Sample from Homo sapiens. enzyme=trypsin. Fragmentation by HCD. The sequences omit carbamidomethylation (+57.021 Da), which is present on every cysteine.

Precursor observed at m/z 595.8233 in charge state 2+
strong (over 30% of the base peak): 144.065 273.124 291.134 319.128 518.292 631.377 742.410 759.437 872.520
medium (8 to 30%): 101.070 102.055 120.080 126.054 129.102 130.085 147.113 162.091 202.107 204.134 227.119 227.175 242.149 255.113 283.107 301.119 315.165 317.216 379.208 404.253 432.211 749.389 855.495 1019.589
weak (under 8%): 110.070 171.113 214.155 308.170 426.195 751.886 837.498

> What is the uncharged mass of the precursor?
Result 1189.632 Da; calc: (m/z − 1.00728) × 2.

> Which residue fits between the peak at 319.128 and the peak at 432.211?
The two peaks differ by 113.083; this matches leucine or isoleucine (L/I), residue mass 113.084.

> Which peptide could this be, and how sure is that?
[+42.0106]-EFLQINSLGK (0.99)

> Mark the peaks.
291.134 -> a2; 759.437 -> y7; 872.520 -> y8; 319.128 -> b2; 631.377 -> y6; 144.065 -> a1; 742.410 -> y7-NH3; 518.292 -> y5; 204.134 -> y2; 120.080 -> immonium F; 301.119 -> b2-H2O; 147.113 -> y1; 102.055 -> immonium E; 129.102 -> y1-H2O; 404.253 -> y4; 242.149 -> LQ internal; 315.165 -> INS internal; 855.495 -> y8-NH3; 432.211 -> b3; 130.085 -> y1-NH3; 317.216 -> y3; 101.070 -> immonium Q; 1019.589 -> y9; 171.113 -> LG internal; 214.155 -> LQ-CO internal

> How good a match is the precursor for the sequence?
Calculation gives m/z 595.8244, hence an error of -1.9 ppm.